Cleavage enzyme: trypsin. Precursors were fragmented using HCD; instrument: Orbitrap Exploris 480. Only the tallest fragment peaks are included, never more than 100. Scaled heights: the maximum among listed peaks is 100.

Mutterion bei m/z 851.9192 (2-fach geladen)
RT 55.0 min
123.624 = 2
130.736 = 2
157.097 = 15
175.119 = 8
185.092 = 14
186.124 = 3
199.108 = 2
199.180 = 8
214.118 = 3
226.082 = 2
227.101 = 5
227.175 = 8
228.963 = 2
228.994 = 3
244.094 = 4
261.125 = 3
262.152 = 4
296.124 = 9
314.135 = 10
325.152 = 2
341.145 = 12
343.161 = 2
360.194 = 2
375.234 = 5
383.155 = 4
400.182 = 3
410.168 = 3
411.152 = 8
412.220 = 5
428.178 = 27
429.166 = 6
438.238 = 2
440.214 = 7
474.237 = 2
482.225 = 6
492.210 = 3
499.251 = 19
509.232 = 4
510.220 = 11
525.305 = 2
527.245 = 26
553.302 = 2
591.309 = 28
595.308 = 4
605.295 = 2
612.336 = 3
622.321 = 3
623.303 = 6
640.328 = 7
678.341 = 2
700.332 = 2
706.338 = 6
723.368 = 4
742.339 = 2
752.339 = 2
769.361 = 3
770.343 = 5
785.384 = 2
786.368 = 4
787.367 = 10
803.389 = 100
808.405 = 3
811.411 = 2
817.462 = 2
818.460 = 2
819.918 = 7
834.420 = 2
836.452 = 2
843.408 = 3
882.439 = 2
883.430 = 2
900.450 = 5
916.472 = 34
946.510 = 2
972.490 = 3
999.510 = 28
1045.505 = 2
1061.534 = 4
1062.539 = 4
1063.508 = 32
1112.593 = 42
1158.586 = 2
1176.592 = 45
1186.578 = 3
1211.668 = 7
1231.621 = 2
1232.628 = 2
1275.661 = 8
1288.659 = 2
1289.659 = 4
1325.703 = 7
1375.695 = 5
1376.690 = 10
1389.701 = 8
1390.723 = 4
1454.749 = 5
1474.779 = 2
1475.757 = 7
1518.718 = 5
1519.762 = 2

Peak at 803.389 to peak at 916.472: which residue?
Spacing 113.083 -> leucine or isoleucine (L/I), residue mass 113.084.

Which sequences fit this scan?
SPENVLM[Oxidation]IPDSEISR
Certainty: 0.99
Next best: -

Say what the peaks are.
175.12 -> y1 +R, 262.15 -> y2 +S, 375.23 -> y3 +I, 591.31 -> y5 +SE, 706.34 -> y6 +D, 803.39 -> y7 +P, 916.47 -> y8 +I, 1063.51 -> y9 +M[Oxidation], 1176.59 -> y10 +L, 1275.66 -> y11 +V, 1389.70 -> y12 +N, 808.41 -> y14^2 +PE, 185.09 -> b2 +SP, 314.14 -> b3 +E, 428.18 -> b4 +N, 527.25 -> b5 +V, 640.33 -> b6 +L, 787.37 -> b7 +M[Oxidation], 900.45 -> b8 +I, 785.38 -> y7-18, 786.37 -> y7-17, 999.51 -> y9-64, 1045.51 -> y9-18, 1112.59 -> y10-64, 1158.59 -> y10-18, 1211.67 -> y11-64, 1325.70 -> y12-64, 1454.75 -> y13-64, 296.12 -> b3-18, 410.17 -> b4-18, 411.15 -> b4-17, 509.23 -> b5-18, 510.22 -> b5-17, 622.32 -> b6-18, 623.30 -> b6-17, 723.37 -> b7-64, 769.36 -> b7-18, 770.34 -> b7-17, 836.45 -> b8-64, 882.44 -> b8-18, 883.43 -> b8-17, 157.10 -> a2, 400.18 -> a4, 499.25 -> a5, 612.34 -> a6, 819.92 -> p-64^2, 843.41 -> p-17^2, 186.12 -> NV-28 internal, 199.11 -> PE-28 internal, 214.12 -> NV internal, 226.08 -> EN-18 internal, 227.10 -> PE internal, 244.09 -> EN internal, 261.13 -> LM[Oxidation] internal, 325.15 -> ENV-18 internal, 341.15 -> PEN internal, 343.16 -> ENV internal, 360.19 -> VLM[Oxidation] internal, 440.21 -> PENV internal, 474.24 -> NVLM[Oxidation] internal, 553.30 -> PENVL internal, 700.33 -> PENVLM[Oxidation] internal

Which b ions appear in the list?
b2, b3, b4, b5, b6, b7 and b8.